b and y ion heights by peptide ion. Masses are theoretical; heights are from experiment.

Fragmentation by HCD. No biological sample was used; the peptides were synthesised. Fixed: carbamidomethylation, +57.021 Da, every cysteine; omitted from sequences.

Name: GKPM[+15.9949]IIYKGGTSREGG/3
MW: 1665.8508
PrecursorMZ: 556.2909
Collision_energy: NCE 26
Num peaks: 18
133.061 3 y2
186.124 23 b2
424.715 5 y9^2
505.237 2 y5
506.246 3 y10^2
543.296 1 b5
562.788 3 y11^2
606.284 2 y6
619.330 5 y12^2
656.380 3 b6
663.306 4 y7
692.848 5 y13^2
720.327 21 y8
741.375 100 y14^2
819.443 5 b7
848.422 3 y9
1011.485 3 y10
1124.569 1 y11

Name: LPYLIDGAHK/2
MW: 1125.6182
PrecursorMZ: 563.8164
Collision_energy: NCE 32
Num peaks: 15
147.113 8 y1
211.144 32 b2
284.172 23 y2
374.207 47 b3
412.230 33 y4
458.748 6 y8^2
487.292 12 b4
507.274 100 y9^2
527.257 33 y5
640.341 72 y6
715.403 4 b6
753.425 91 y7
916.489 90 y8
980.520 3 b9
1013.541 24 y9

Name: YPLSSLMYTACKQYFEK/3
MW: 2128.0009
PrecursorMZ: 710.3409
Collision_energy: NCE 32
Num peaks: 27
147.113 29 y1
261.123 41 b2
276.155 17 y2
374.207 10 b3
423.224 20 y3
461.239 4 b4
501.739 10 y7^2
537.258 10 y8^2
586.287 23 y4
587.782 13 y9^2
661.356 8 b6
669.313 23 y10^2
714.346 18 y5
734.834 19 y11^2
791.376 13 y12^2
792.396 21 b7
834.892 20 y13^2
842.441 17 y6
878.408 100 y14^2
934.950 60 y15^2
955.459 4 b8
983.476 24 y16^2
1002.471 26 y7
1073.508 30 y8
1174.556 39 y9
1337.620 24 y10
1468.660 15 y11

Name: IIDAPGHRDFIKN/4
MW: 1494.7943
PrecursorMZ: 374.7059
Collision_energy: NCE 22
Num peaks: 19
133.061 4 y1
227.175 8 b2
261.156 6 y2
310.503 3 y7^3
342.202 2 b3
361.861 91 y9^3
385.540 20 y10^3
396.722 2 y6^2
413.239 2 b4
423.883 50 y11^3
461.577 52 y12^3
465.251 6 y7^2
493.762 15 y8^2
521.308 3 y4
542.288 100 y9^2
561.788 1 b10^2
577.807 40 y10^2
635.320 55 y11^2
636.335 10 y5

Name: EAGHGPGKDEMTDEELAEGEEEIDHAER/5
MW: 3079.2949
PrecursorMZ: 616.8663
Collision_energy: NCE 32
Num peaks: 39
175.119 17 y1
201.087 20 b2
256.632 3 y4^2
258.108 6 b3
304.162 9 y2
314.146 4 y5^2
370.688 10 y6^2
375.199 17 y3
395.167 8 b4
435.209 9 y7^2
452.189 7 b5
462.204 1 y12^3
499.731 22 y8^2
512.258 40 y4
555.238 13 b11^2
564.252 11 y9^2
592.763 100 y10^2
605.761 5 b12^2
606.263 6 b7
627.284 47 y5
657.284 49 y11^2
663.275 21 b13^2
692.802 60 y12^2
727.796 24 b14^2
734.358 3 b8
740.369 27 y6
749.344 11 y13^2
792.318 53 b15^2
813.866 1 y14^2
848.860 11 b16^2
869.411 20 y7
884.378 4 b17^2
978.428 4 b10
998.454 14 y8
1109.468 4 b11
1127.496 2 y9
1184.518 7 y10
1210.516 2 b12
1325.543 1 b13

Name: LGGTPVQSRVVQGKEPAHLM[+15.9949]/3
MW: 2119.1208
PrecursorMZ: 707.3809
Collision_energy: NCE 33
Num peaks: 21
166.053 20 y1
171.113 14 b2
228.134 18 b3
279.137 10 y2
329.182 14 b4
416.196 12 y3
426.235 2 b5
449.726 2 y8^2
498.285 3 b10^2
513.755 2 y9^2
584.286 20 y5
713.329 5 y6
734.390 9 y13^2
768.928 3 b15^2
798.420 15 y14^2
847.954 10 y15^2
896.495 100 b9
898.445 9 y8
921.503 12 b18^2
975.515 11 y18^2
1004.026 28 y19^2

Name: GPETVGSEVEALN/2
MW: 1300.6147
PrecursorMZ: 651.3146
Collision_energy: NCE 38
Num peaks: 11
133.061 100 y1
155.081 12 b2
246.145 21 y2
284.124 12 b3
385.172 8 b4
484.240 8 b5
541.262 2 b6
628.294 2 b7
757.336 12 b8
856.405 8 b9
985.447 8 b10

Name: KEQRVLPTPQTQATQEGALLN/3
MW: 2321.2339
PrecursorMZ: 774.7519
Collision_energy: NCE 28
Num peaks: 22
133.061 61 y1
246.145 39 y2
359.229 3 y3
377.732 5 b6^2
476.782 10 b8^2
589.338 7 b10^2
639.862 2 b11^2
641.373 2 b5
703.891 8 b12^2
739.410 20 b13^2
754.457 8 b6
789.934 17 b14^2
845.436 5 y8
853.963 15 b15^2
918.484 13 b16^2
946.995 31 b17^2
952.557 6 b8
969.026 12 y18^2
982.513 100 b18^2
1039.055 66 b19^2
1095.598 19 b20^2
1097.577 3 y20^2

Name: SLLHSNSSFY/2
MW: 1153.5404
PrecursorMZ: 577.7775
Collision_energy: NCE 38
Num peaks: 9
182.081 100 y1
201.123 10 b2
314.207 2 b3
329.150 19 y2
451.266 30 b4
538.298 17 b5
652.341 9 b6
739.373 9 b7
826.405 6 b8